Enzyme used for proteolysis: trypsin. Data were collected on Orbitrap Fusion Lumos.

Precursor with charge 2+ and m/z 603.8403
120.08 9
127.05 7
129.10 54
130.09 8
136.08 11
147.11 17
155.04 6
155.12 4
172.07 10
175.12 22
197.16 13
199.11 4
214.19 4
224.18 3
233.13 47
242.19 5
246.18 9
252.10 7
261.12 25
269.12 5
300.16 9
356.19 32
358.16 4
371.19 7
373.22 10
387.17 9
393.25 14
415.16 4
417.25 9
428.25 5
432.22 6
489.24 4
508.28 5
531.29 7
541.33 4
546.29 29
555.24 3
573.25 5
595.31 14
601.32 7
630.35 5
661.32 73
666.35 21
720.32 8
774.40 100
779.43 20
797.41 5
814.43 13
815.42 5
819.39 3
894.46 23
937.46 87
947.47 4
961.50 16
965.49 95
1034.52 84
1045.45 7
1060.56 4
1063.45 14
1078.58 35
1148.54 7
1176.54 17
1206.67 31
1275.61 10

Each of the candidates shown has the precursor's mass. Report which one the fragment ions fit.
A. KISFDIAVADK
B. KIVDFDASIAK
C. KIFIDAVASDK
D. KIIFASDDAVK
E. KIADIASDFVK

Final answer: E, KIADIASDFVK. Number of matched b and y ions: 5 for A, 5 for B, 5 for C, 7 for D and 16 for E.

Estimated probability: 0.99
Fragment annotation: 120.08 (Imm-F); 129.10 (y1-18); 130.09 (y1-17); 147.11 (y1); 214.19 (a2); 224.18 (b2-18); 242.19 (b2); 246.18 (y2); 300.16 (internal IAD); 371.19 (internal ADIA); 393.25 (y3); 428.25 (b4); 508.28 (y4); 541.33 (b5); 595.31 (y5); 666.35 (y6); 779.43 (y7); 797.41 (b8-17); 814.43 (b8); 894.46 (y8); 961.50 (b9); 965.49 (y9); 1060.56 (b10); 1078.58 (y10); 1206.67 (parent)